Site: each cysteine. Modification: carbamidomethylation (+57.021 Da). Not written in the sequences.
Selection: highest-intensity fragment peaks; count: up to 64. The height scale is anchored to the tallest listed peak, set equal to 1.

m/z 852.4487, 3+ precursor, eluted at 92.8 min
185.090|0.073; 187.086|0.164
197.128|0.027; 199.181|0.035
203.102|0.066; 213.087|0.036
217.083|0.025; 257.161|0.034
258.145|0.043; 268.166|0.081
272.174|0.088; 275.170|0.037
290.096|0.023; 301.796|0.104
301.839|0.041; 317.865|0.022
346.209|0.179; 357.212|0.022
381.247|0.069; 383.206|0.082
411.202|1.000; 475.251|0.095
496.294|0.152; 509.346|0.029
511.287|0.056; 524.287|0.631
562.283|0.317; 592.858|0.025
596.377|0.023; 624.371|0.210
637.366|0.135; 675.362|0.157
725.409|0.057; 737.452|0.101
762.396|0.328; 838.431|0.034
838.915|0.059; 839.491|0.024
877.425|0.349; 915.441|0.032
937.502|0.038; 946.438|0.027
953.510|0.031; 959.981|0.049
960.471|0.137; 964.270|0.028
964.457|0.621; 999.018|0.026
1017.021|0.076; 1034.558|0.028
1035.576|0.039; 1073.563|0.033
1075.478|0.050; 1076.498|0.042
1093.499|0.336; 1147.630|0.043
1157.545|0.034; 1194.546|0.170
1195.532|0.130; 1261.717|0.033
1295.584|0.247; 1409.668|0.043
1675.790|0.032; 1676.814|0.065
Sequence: [Gln->pyro-Glu]-QIWLIDKPGLLTTESDSLSEAQK, probability 0.99
Modified residues: cyclisation to pyroglutamate on the N-terminus; Elemental formula: C114H183N27O39; Precursor error: +3.0 ppm; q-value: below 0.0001; Protein match: Malic enzyme (SMACR_00563, A0A8S9A138); Position in protein: 351-373; Protein's organism: Sordaria macrospora; Precursor neutral mass: 2554.324 Da
Peak annotations: {"185.090": "internal-TT-H2O", "197.128": "a2", "203.102": "internal-TT", "217.083": "internal-ES", "257.161": "y2-H2O", "258.145": "y2-NH3", "268.166": "internal-PGL", "275.170": "y2", "290.096": "internal-SDS", "346.209": "y3", "357.212": "internal-IDK", "381.247": "internal-PGLL", "383.206": "a3", "411.202": "b3", "475.251": "y4", "496.294": "a4", "524.287": "b4", "562.283": "y5", "637.366": "b5", "675.362": "y6", "762.396": "y7", "838.431": "y16(2+)", "877.425": "y8", "946.438": "y9-H2O", "959.981": "y18(2+)", "964.457": "y9", "1034.558": "b9", "1075.478": "y10-H2O", "1093.499": "y10", "1147.630": "b10", "1194.546": "y11", "1295.584": "y12"}

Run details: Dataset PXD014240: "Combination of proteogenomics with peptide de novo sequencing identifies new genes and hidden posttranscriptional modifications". Sample origin: Sordaria macrospora. Sample details: strain: R19027 (wild type); genotype: wild type; genome: PRJNA391581; material: mycelium; time: 7 days; medium: BMM liquid medium; method: trypsin digestion, pH 8. Proteolysis: trypsin.